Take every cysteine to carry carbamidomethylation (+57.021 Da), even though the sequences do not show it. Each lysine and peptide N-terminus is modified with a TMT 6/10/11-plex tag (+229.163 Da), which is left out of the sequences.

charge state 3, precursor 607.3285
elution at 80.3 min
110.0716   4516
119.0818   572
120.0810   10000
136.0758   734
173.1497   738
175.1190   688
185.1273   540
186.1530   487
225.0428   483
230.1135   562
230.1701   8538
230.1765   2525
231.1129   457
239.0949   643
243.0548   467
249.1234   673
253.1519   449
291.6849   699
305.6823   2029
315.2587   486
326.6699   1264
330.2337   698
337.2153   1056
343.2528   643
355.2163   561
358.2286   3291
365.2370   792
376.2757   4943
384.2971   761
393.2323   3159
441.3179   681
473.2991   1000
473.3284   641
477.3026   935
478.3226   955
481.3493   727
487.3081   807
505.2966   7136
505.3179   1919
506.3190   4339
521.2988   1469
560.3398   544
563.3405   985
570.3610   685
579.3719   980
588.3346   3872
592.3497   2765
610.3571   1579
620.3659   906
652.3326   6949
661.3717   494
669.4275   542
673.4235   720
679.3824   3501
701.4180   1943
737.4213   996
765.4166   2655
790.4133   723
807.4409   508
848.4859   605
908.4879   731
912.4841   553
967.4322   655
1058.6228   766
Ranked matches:
#1 QFM[Oxidation]IFTQSSEK	very high, 99%
Monoisotopic mass: 1818.9592 Da; Explained intensity: 61%; Bonds covered: 10 of 10; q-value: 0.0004; Protein's organism: Homo sapiens; Order not fixed by the main ion series: none
Annotation: 120.0810 immonium F | 230.1135 TQ internal | 230.1701 intact tag | 231.1129 FT-H2O internal | 249.1234 FT internal | 330.2337 a1 | 358.2286 b1 | 376.2757 y1 | 477.3026 a2 | 487.3081 y2-H2O | 505.2966 b2 | 505.3179 y2 | 588.3346 b3-CH4SO | 592.3497 y3 | 652.3326 b3 | 661.3717 y4-H2O | 679.3824 y4 | 701.4180 b4-CH4SO | 737.4213 a4 | 765.4166 b4 | 790.4133 y5-NH3 | 807.4409 y5 | 848.4859 b5-CH4SO | 908.4879 y6 | 912.4841 b5

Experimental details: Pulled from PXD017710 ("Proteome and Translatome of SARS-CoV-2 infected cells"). Sample from Homo sapiens. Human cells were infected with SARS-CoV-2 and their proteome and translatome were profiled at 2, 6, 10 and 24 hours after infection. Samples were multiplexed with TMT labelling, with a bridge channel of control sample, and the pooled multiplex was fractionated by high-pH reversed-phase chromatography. Recorded for this sample: run type: fraction series; material: cells; fraction: 7. enzyme=trypsin. Mass spectrometer: Q Exactive HF. Fragmentation method: HCD.